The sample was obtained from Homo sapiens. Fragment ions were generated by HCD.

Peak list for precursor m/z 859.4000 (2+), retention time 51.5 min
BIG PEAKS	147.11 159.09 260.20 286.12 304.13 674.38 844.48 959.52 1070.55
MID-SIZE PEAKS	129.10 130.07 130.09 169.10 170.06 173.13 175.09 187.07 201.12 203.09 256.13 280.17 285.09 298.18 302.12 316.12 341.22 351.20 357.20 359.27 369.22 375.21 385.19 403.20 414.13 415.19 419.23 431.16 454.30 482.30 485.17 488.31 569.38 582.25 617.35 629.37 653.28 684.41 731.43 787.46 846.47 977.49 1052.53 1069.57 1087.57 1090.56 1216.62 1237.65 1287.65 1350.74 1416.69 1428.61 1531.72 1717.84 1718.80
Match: WDEAEQDGIGEEVLK
Match probability: 99%
Other candidates: n/a
PTMs: none | Intensity explained: 56% | Protein: 26S proteasome regulatory subunit 6A (PSMC3, P17980) | Residues: 21-35 | Taxon: Homo sapiens | Observed mass: 1716.785 Da
Peaks accounted for: y1-H2O at 129.10, y1-NH3 at 130.09, y1 at 147.11, imm. W at 159.09, internal-GE at 187.07, y2 at 260.20, b2 at 302.12, internal-DEA at 316.12, y3 at 359.27, internal-GEEV at 415.19, b3 at 431.16, y4 at 488.31, y5 at 617.35, y6 at 674.38, y7 at 787.46, y8 at 844.48, y9 at 959.52, y10-H2O at 1069.57, y10-NH3 at 1070.55, y10 at 1087.57, y11 at 1216.62, y12 at 1287.65, y13 at 1416.69, y14 at 1531.72